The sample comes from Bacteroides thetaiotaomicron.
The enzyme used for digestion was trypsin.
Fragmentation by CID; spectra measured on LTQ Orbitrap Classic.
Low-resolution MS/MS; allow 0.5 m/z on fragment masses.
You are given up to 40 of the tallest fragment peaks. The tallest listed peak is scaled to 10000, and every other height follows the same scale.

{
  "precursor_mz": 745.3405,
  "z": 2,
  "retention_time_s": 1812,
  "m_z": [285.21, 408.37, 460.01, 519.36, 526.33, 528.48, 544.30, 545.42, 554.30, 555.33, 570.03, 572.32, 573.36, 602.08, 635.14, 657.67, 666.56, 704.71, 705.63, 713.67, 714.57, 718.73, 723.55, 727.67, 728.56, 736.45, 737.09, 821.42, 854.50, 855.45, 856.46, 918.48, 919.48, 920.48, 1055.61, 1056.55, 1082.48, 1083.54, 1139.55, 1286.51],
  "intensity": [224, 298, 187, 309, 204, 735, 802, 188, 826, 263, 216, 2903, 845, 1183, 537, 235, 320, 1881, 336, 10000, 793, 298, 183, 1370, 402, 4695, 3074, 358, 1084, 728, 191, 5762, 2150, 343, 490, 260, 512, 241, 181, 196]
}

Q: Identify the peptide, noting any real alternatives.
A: {"GTEFHPGENIGM[Oxidation]GK": "near certain"}

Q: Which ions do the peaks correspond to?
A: y4 408.37 | y10-H2O++ 519.36 | y10++ 528.48 | a5 544.30 | b5-H2O 554.30 | b5-H2O iso1 555.33 | b5 572.32 | b5 iso1 573.36 | y11++ 602.08 | y12++ 666.56 | p-H2O++ 736.45 | y8 821.42 | b8 855.45 | b8 iso1 856.46 | y9 918.48 | y9 iso1 919.48 | y10 1055.61 | y10 iso1 1056.55 | b10 1082.48 | b10 iso1 1083.54 | b11 1139.55 | b12 1286.51

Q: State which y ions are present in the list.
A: y4, y8, y9, y10, y11 and y12.

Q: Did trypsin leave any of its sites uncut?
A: Missed cleavages: none.

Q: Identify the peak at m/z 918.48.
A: Ion y9 is the peak at m/z 918.48: the last 9 residues (PGENIGMGK), charge 1+.

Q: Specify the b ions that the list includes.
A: b5, b8, b10, b11 and b12.